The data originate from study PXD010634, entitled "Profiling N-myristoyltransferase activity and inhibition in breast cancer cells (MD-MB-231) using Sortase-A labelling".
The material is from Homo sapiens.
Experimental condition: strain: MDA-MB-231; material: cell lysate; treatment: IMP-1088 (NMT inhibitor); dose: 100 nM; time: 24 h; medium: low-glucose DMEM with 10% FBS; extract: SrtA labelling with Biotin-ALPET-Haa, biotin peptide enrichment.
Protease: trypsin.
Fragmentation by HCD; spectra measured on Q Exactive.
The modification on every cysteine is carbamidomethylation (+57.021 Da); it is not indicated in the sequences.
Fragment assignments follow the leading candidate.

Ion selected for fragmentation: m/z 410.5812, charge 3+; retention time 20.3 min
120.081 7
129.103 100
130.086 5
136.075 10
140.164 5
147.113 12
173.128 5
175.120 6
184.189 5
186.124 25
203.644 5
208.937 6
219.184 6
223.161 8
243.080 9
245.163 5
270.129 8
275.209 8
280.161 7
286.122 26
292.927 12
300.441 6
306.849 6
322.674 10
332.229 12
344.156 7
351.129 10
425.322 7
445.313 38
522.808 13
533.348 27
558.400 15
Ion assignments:
y1-H2O: 129.103
y1-NH3: 130.086
y1: 147.113
b2: 186.124
y4^2: 223.161
y2: 275.209
y3: 332.229
y4: 445.313
y9^2: 522.808
y5: 558.400
Best candidate: GKPM(+15.99)ELIIGKK
Confidence in the match: confident
Modifications: oxidation on M4; Error: +0.4 ppm; Share of listed intensity explained: 55%; Backbone bonds with an ion: 6 of 10; Taxon: Homo sapiens; Measured neutral mass: 1228.722 Da